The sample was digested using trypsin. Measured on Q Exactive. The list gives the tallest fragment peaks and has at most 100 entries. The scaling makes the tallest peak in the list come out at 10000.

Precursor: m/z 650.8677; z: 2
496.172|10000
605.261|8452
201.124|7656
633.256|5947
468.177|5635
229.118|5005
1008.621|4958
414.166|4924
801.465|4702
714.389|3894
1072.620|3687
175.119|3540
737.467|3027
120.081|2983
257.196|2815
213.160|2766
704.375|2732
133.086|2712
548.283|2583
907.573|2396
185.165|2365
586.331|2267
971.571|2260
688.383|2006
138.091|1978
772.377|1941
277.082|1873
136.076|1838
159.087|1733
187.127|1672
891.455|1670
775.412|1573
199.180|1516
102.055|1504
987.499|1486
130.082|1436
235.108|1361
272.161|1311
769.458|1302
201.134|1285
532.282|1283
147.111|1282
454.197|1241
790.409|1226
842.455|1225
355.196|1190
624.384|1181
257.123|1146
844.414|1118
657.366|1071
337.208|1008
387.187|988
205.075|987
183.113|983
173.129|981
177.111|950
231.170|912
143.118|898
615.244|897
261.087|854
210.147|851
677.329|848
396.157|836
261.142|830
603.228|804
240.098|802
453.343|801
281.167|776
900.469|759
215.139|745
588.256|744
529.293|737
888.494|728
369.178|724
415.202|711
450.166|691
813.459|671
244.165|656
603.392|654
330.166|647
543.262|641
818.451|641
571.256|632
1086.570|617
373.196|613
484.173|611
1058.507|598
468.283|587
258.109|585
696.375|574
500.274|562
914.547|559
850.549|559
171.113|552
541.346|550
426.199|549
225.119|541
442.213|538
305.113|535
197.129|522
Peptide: VETGIIRPGM(+15.99)LV (90%); VETGIIRP(+15.99)GMLV (5%)
The peaks do not settle the modification site.
Mods: oxidation on M10
Elemental formula: C57H101N15O17S
Share of listed intensity explained: 29%
Backbone bonds with an ion: 7 of 11
Termini: one end was not made by the enzyme
Explained peaks for the leading candidate: a2 = 201.12, b2 = 229.12, y10-CH4SO = 1008.62, y7 = 801.47, y10 = 1072.62, y7-CH4SO = 737.47, y2-H2O = 213.16, y9-CH4SO = 907.57, y9 = 971.57, y6 = 688.38, immonium E = 102.06, b7 = 769.46, y5 = 532.28, y6-CH4SO = 624.38, b4 = 387.19, y2 = 231.17, b4-H2O = 369.18, b3 = 330.17, y5-CH4SO = 468.28, b5 = 500.27, y8 = 914.55, y8-CH4SO = 850.55